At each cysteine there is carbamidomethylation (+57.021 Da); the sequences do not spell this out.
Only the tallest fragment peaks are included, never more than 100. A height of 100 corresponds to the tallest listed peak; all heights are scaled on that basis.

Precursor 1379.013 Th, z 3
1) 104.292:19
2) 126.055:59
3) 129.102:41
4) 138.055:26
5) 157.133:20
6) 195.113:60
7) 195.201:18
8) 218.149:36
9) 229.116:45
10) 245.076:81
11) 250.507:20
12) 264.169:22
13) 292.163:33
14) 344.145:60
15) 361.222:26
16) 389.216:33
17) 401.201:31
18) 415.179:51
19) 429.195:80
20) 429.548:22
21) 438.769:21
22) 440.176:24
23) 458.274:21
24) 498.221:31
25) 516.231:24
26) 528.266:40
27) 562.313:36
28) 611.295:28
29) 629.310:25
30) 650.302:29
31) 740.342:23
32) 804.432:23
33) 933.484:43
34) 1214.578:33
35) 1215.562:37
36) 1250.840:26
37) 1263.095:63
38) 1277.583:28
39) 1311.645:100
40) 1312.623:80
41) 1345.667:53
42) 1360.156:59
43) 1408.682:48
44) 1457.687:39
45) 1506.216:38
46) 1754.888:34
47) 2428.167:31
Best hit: ALDEVTSSQPPPPPPPPPPTQEAQETTPSLDEELSKEAK (90%)
Modified residues: none | Molecular formula: C180H284N44O67 | Monoisotopic mass: 4134.0168 Da | Share of listed intensity explained: 50% | Taxon: Mus musculus | Precursor neutral mass: 4134.017 Da | Residues the ladder does not order: A1-E4, S7-P13, P18-T27, P28-D31, E33-L34, S35-E37, A38-K39
Peak identities: y2 (218.149) | y5 (562.313) | y7 (804.432) | y8 (933.484) | y12 (1345.667) | y22 (2428.167) | y22++ (1214.578) | y23++ (1263.095) | y24++ (1311.645) | y25++ (1360.156) | y26++ (1408.682) | b4 (429.195) | b5 (528.266) | b6 (629.310) | y1-H2O (129.102) | b6-H2O (611.295) | a2 (157.133) | a4 (401.201) | internal PPP (292.163) | internal DEV (344.145) | internal PPPP (389.216)

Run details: The analysed material came from Mus musculus. The digest was prepared with trypsin. Fragmentation was carried out by HCD, with Q Exactive HF as the instrument.